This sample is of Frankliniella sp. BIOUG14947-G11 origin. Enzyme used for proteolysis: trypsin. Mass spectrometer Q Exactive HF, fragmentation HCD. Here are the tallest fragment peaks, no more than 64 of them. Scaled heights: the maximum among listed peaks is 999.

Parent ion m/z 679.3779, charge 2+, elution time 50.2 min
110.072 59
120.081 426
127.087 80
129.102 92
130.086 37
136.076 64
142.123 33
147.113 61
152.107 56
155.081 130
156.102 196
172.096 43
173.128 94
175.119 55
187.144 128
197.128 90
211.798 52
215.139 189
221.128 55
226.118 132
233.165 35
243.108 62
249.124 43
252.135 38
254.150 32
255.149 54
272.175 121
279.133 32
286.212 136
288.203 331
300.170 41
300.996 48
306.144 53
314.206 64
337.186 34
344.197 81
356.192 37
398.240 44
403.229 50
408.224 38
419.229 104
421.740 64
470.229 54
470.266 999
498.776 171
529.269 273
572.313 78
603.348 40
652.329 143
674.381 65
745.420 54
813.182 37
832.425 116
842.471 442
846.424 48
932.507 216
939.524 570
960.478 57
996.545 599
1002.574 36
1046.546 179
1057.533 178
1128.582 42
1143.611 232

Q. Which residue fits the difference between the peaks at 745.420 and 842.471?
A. The observed gap, 97.051, agrees with the residue mass of proline (P), 97.053.

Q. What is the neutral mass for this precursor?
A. Neutral mass: 1356.741 Da; formula: (m/z − 1.00728) × 2.

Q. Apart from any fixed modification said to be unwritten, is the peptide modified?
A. Yes. On the peptide: lactylation on K9.

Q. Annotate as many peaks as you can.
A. y1 = 175.12; y2 = 288.20; y3 = 403.23; y4 = 603.35; y5 = 674.38; y6 = 745.42; y7 = 842.47; y7^2 = 421.74; y8 = 939.52; y8^2 = 470.27; y9 = 996.55; y9^2 = 498.78; y10 = 1143.61; y10^2 = 572.31; b2 = 215.14; b4 = 419.23; b2-H2O = 197.13; b3-H2O = 344.20; a2 = 187.14; GP-CO internal = 127.09; GP internal = 155.08; TF-CO internal = 221.13; TF internal = 249.12; GPP internal = 252.14; TFG internal = 306.14; PPAA internal = 337.19; PPAAK[+72.0211]D internal = 652.33; imm F = 120.08

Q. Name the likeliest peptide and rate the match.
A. LTFGPPAAK[+72.0211]DLR (very likely, 90%)

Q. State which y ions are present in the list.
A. y1, y2, y3, y4, y5, y6, y7, y8, y9 and y10.

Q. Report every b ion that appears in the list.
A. b2 and b4.

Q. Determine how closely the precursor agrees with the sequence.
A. m/z (calc) = 679.3774; error = +0.8 ppm.

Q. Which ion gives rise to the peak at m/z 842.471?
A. Peak m/z 842.471 -> y7: the last 7 residues (PAAKDLR), charge 1+.